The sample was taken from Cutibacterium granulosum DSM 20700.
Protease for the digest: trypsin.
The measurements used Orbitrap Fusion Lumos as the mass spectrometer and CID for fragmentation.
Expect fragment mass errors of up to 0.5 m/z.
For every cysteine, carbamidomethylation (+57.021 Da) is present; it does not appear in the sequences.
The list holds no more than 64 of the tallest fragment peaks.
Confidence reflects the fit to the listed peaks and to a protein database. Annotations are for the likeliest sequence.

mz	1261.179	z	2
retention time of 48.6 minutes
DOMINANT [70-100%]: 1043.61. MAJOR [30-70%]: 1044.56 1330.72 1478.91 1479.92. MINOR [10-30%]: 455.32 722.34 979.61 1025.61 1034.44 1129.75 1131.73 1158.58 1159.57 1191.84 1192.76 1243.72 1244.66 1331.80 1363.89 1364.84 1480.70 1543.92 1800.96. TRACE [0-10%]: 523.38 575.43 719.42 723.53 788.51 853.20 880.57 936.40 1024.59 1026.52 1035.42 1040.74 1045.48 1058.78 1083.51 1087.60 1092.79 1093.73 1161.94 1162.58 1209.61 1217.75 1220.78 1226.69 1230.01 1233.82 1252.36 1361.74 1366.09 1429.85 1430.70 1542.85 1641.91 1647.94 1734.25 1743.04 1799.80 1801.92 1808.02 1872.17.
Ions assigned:
y5: 523.38
y7: 788.51
y10: 1043.61
y11: 1158.58
y13: 1330.72
y14: 1429.85
y15: 1542.85
y16: 1641.91
y17: 1743.04
y21²⁺: 1034.44
y24²⁺: 1161.94
b5: 455.32
b8: 722.34
b10: 880.57
b11: 979.61
b12: 1092.79
b13: 1191.84
b15: 1363.89
b16: 1478.91
y10-H2O: 1025.61
a14: 1220.78
precursor-H2O²⁺: 1252.36
b8+i: 723.53
y10-H2O+i: 1026.52
y10+i: 1044.56
b12+i: 1093.73
y11+i: 1159.57
b13+i: 1192.76
y13+i: 1331.80
y14+i: 1430.70
b16+i: 1479.92
Assignment: AKGVVPGLGTVLVGDDPASHQYVGGK, probability 0.99
Mods: none; Theoretical neutral mass: 2520.3336 Da; Cleavages seen: 12 of 25; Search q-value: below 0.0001; Stretches of unproven order: A1-K2, G3-V5, P6-L8, G14-D15, P17-S19, H20-Q21, Y22-K26